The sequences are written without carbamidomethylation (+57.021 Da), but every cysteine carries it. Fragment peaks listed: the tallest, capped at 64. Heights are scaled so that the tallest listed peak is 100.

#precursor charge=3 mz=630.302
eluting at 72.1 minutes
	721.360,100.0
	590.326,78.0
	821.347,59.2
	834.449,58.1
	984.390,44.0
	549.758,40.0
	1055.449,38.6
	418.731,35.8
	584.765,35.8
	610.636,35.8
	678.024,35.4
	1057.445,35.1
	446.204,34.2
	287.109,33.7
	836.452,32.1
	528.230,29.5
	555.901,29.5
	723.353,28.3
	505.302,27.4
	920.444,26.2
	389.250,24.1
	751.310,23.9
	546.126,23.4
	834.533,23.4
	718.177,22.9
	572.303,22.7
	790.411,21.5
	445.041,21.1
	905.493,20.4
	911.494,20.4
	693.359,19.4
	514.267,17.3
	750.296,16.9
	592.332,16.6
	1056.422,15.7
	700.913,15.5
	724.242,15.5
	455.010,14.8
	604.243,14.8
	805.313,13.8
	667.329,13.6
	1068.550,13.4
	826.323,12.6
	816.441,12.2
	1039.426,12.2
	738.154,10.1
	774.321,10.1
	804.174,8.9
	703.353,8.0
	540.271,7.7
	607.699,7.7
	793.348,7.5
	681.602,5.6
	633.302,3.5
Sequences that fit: {"DRSEDFAYAIMSNLTR": "90%"}
Chemical formula: C80H125N23O28S
Cleavages seen: 7 of 15
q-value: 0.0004
Source protein: mitochondrial processing peptidase (CHLRE_12g523850v5, A8J5P7)
Location: 378-393
Organism: Chlamydomonas reinhardtii
Measured neutral mass: 1887.884 Da
Residues whose order the peaks leave open: D1-F6, S12-N13, L14-R16
Fragment matches: 721.360 is y6, 590.326 is y5, 821.347 is b7, 834.449 is y7, 984.390 is b8, 1055.449 is b9, 584.765 is b10^2, 446.204 is int(IMSN), 528.230 is b9^2, 389.250 is y3, 905.493 is y8, 750.296 is b6, 1068.550 is y9, 816.441 is y7-H2O, 703.353 is y6-H2O, 793.348 is a7

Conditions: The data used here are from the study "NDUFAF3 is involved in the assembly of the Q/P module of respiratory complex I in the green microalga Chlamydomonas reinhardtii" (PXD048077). Organism(s): Chlamydomonas reinhardtii. The sample: material: purified mitochondria; extract: immunoprecipitation eluate. Peptides were generated by digestion with trypsin. Instrument | Q Exactive.